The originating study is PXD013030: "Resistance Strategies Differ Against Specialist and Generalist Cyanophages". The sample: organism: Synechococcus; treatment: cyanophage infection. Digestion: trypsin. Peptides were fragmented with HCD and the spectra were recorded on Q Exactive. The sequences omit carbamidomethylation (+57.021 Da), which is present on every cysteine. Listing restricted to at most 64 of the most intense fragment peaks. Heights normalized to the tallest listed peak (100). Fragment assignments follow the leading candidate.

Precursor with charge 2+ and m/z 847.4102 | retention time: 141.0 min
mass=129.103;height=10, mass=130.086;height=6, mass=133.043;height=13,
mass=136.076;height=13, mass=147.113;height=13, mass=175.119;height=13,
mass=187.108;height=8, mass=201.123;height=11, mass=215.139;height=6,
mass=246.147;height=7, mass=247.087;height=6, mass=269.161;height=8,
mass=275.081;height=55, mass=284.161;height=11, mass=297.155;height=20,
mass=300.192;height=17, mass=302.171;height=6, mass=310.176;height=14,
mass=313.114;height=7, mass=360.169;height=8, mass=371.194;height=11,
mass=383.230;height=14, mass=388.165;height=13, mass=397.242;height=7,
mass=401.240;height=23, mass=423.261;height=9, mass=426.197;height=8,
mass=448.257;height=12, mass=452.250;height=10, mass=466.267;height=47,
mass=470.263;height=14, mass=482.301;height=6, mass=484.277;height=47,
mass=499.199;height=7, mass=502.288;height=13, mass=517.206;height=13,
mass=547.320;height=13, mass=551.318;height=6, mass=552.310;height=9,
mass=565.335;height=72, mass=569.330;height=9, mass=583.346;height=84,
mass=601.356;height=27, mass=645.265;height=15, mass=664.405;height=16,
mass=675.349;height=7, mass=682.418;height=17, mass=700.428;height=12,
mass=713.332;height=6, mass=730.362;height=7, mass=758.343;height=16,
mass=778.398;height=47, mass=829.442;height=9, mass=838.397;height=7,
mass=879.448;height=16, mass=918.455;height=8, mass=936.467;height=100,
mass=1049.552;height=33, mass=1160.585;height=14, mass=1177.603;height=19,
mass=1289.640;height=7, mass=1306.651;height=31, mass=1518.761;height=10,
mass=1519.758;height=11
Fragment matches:
mz,ion
147.11,y1
310.18,y2
423.26,y3
778.40,y6
879.45,y7
936.47,y8
1049.55,y9
1177.60,y10
1306.65,y11
275.08,b3
388.17,b4
517.21,b5
645.27,b6
758.34,b7
129.10,y1-H2O
130.09,y1-NH3
918.46,y8-H2O
1160.59,y10-NH3
499.20,b5-H2O
247.09,a3
360.17,a4
838.40,prec-H2O++
371.19,int(IEQ)
484.28,int(IEQI)
133.04,immonium C(cam)
136.08,immonium Y
Candidate: GGCIEQIGTPEELYK
P(correct): 0.99
Formula: C73H116N18O26S
Mass error: +1.7 ppm
Intensity explained: 48%
Cleavages seen: 10 of 14
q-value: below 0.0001
Order not shown by the fragments: G1-C3, P10-E12